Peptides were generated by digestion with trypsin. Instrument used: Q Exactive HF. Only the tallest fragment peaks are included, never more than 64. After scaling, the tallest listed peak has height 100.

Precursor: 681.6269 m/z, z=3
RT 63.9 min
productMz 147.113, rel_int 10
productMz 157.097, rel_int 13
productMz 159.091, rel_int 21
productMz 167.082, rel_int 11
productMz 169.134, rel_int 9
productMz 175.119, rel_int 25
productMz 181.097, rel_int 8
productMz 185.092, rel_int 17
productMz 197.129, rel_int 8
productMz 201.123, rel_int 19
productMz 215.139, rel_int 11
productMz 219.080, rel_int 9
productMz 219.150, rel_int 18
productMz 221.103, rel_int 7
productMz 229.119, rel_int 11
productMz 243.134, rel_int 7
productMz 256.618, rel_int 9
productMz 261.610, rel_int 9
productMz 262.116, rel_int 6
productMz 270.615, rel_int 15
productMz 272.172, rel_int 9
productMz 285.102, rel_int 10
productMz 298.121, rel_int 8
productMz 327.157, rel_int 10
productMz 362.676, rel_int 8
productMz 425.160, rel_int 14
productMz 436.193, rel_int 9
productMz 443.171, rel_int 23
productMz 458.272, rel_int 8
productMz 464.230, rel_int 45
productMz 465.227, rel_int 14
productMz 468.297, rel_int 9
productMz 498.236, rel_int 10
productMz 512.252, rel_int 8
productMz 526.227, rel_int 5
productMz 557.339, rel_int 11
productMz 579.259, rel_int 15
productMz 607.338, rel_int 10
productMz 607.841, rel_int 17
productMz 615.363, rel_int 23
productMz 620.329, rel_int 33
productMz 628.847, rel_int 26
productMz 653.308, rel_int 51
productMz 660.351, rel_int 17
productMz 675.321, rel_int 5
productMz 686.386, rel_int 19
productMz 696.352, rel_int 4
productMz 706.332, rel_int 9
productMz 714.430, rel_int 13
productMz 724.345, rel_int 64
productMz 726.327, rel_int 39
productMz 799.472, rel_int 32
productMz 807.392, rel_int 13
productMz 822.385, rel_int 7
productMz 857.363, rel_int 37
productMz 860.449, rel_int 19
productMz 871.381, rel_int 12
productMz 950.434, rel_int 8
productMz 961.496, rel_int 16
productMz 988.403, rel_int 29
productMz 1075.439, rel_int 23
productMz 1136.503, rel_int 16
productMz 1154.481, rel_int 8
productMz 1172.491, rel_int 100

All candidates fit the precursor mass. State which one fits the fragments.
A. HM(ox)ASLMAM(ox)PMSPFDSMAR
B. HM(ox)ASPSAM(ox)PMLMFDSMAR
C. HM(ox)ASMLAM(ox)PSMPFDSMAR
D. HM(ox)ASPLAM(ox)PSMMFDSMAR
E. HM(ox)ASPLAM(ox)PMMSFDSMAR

The answer is HM(ox)ASPLAM(ox)PSMMFDSMAR, option D. Matches among the b and y ions: 6 for A, 8 for B, 6 for C, 17 for D and 15 for E.

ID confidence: firm
Peaks accounted for:
1172.491	y10
724.345	b7
653.308	b6
464.230	y4
726.327	y6
857.363	y7
988.403	y8
175.119	y1
443.171	b4
1075.439	y9
660.351	b7-CH4SO
185.092	int(SP)
270.615	b5 2+
579.259	y5
425.160	b4-H2O
157.097	int(SP-CO)
871.381	b8
167.082	int(SP-H2O)
285.102	b2
327.157	b6 2+
219.080	int(M(ox)A)
436.193	b8 2+
706.332	b7-H2O
261.610	b5-H2O 2+
362.676	b7 2+
1154.481	y10-H2O
221.103	b2-CH4SO
696.352	a7